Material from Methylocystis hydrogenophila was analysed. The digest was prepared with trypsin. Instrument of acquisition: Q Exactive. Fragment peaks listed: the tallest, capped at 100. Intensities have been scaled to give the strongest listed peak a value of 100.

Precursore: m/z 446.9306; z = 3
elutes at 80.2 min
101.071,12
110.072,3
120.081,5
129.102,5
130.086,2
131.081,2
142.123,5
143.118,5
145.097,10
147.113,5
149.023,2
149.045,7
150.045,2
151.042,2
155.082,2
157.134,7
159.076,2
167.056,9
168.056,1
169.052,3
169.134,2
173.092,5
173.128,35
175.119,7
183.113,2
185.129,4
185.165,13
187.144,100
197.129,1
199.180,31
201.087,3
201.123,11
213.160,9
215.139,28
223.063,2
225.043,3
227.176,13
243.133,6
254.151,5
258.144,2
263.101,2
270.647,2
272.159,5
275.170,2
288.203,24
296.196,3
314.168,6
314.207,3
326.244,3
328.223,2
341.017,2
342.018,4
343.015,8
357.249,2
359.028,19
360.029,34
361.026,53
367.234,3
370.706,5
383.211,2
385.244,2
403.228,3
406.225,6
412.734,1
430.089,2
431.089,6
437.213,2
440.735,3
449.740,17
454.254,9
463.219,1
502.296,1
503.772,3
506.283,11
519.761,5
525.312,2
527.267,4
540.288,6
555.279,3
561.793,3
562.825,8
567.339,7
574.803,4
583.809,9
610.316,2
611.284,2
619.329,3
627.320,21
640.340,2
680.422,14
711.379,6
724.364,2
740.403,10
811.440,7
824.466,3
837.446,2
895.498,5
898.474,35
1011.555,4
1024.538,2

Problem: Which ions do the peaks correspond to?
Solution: [(175.12, "y1 +R"), (288.20, "y2 +L"), (403.23, "y3 +D"), (540.29, "y4 +H"), (270.65, "y4^2"), (627.32, "y5 +S"), (314.17, "y5^2"), (740.40, "y6 +L"), (370.71, "y6^2"), (811.44, "y7 +A"), (406.23, "y7^2"), (898.47, "y8 +S"), (449.74, "y8^2"), (1011.56, "y9 +L"), (506.28, "y9^2"), (562.83, "y10^2 +L"), (215.14, "b2 +TI"), (328.22, "b3 +L"), (440.74, "y8-18^2"), (197.13, "b2-18"), (187.14, "a2"), (254.15, "int. LSA-18"), (272.16, "int. LSA"), (385.24, "int. LLSA"), (110.07, "H immonium")]

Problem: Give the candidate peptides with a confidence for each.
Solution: TILLSALSHDLR
Confidence: 0.99
Probable co-eluting peptide: SLIEAIADHIQK [z=3] - y1 147.11, b2 201.12, y2 275.17, b3 314.21, y4 525.31, y5 640.34, y6 711.38, y7 824.47, y8 895.50, y9 1024.54